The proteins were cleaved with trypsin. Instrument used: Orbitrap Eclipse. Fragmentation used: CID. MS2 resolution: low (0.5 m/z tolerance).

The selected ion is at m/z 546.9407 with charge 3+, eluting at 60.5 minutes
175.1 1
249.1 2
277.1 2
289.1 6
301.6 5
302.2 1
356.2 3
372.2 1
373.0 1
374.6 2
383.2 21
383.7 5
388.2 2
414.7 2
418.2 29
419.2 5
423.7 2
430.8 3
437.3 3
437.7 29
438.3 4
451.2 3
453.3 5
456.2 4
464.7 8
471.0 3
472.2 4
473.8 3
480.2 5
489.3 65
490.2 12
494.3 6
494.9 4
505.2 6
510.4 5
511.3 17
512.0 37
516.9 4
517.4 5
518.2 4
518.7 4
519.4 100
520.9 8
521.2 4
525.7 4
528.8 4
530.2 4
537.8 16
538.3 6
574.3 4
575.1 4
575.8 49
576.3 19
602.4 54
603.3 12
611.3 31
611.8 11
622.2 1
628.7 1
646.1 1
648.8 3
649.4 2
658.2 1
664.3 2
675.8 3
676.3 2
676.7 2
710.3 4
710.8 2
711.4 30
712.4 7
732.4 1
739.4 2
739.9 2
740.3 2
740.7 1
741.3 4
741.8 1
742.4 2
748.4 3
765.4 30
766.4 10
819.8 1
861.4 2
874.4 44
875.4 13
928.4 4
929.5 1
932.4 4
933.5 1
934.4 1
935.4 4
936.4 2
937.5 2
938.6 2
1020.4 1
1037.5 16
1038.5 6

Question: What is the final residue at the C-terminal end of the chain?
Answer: Arginine, R.

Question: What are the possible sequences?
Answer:
1) (+304.21)-YDQYYLAENR (99%)

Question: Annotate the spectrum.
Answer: [(289.1, "y2"), (383.2, "y6++"), (418.2, "y3"), (419.2, "y3 iso1"), (437.7, "b4++"), (472.2, "y4-NH3"), (489.3, "y4"), (490.2, "y4 iso1"), (519.4, "b5++"), (528.8, "y8++"), (575.8, "b6++"), (602.4, "y5"), (603.3, "y5 iso1"), (611.3, "b7++"), (675.8, "b8++"), (711.4, "b3"), (712.4, "b3 iso1"), (765.4, "y6"), (766.4, "y6 iso1"), (874.4, "b4"), (875.4, "b4 iso1"), (928.4, "y7"), (929.5, "y7 iso1"), (1037.5, "b5")]

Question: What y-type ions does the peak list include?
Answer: y2, y3, y4, y5, y6, y7 and y8.